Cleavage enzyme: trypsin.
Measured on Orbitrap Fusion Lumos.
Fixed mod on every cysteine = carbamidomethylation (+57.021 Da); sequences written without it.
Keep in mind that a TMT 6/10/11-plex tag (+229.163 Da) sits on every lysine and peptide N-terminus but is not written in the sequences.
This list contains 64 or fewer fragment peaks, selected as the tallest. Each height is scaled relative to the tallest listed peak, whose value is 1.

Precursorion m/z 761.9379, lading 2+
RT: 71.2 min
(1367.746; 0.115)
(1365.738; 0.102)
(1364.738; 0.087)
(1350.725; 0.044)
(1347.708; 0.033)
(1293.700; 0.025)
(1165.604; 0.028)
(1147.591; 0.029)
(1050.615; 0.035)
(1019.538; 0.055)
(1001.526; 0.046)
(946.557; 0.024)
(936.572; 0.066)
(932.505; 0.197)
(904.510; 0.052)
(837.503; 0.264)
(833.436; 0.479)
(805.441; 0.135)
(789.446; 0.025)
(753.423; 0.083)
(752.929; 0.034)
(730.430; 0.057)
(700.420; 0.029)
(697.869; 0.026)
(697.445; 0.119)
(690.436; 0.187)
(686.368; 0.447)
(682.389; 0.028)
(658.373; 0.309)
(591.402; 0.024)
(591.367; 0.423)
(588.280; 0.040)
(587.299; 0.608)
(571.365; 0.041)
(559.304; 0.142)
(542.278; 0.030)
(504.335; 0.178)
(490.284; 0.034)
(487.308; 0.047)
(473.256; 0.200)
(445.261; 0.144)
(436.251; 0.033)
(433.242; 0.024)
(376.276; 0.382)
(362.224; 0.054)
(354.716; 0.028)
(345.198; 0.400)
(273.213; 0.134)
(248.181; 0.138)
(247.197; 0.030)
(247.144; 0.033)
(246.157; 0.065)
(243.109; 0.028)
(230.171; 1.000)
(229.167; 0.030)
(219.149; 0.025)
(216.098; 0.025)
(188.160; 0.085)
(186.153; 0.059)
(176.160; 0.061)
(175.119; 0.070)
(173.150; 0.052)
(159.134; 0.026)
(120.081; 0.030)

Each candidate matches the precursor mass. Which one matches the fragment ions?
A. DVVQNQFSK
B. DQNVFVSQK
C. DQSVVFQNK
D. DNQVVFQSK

Chosen: B (DQNVFVSQK).

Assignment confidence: high
Marked peaks:
* 376.276 = y(1)
* 504.335 = y(2)
* 591.367 = y(3)
* 690.436 = y(4)
* 837.503 = y(5)
* 936.572 = y(6)
* 1050.615 = y(7)
* 345.198 = b(1)
* 473.256 = b(2)
* 587.299 = b(3)
* 686.368 = b(4)
* 833.436 = b(5)
* 932.505 = b(6)
* 1019.538 = b(7)
* 1147.591 = b(8)
* 487.308 = y(2)-NH3
* 1001.526 = b(7)-H2O
* 445.261 = a(2)
* 559.304 = a(3)
* 658.373 = a(4)
* 805.441 = a(5)
* 904.510 = a(6)
* 752.929 = precursor-H2O²⁺
* 753.423 = precursor-NH3²⁺
* 216.098 = internal-SQ
* 219.149 = internal-VF-CO
* 243.109 = internal-QN
* 247.144 = internal-VF
* 433.242 = internal-VFVS
* 120.081 = imm F
* 230.171 = intact tag